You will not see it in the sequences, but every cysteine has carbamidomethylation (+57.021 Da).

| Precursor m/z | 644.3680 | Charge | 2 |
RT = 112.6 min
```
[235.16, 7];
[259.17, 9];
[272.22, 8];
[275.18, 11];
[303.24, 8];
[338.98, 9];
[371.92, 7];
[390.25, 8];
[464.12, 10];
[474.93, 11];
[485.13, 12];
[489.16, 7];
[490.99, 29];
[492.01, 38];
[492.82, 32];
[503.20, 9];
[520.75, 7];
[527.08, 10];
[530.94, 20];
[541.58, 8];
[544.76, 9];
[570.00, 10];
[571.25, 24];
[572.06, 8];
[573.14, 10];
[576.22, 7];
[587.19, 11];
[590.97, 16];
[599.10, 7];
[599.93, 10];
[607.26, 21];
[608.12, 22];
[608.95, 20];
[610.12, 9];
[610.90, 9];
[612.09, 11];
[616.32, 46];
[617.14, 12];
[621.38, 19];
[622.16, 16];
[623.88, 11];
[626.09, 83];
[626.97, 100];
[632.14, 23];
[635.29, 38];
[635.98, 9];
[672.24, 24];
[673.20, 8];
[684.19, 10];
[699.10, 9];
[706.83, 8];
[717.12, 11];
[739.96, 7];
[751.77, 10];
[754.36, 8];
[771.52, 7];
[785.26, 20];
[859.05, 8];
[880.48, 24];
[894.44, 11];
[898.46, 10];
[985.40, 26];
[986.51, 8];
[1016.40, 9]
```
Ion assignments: y2 (272.22); a2 (275.18); b2 (303.24); b3-H2O (371.92); b3 (390.25); b4-H2O (485.13); b4 (503.20); y5 (571.25); y5+i (572.06); b5 (616.32); b5+i (617.14); precursor-H2O^2 (635.29); y6 (672.24); y6+i (673.20); b6 (717.12); y7 (785.26); y8 (898.46); y9 (985.40); y9+i (986.51); b9 (1016.40)
Leading candidate: (+26)-YLSLLTGELPR
Posterior probability: 0.85
Lower-ranked matches: none of these (0.15)
PTMs: an acetaldehyde adduct on the N-terminus | Matched intensity: 30% | Bond coverage: 6 of 10 | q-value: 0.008 | Stretches of unproven order: Y1-L2, G7-L9, P10-R11

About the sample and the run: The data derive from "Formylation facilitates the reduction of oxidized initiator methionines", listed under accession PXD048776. This one is from Escherichia coli. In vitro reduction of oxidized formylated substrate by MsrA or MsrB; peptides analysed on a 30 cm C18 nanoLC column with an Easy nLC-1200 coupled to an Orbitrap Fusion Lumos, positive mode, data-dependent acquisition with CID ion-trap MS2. Sample conditions: method: C18 nanoLC, Orbitrap Fusion Lumos, positive mode, DDA CID. Enzymatic digestion was performed using trypsin. The technique used to fragment the peptides was CID. Fragment m/z values are accurate only to about 0.5.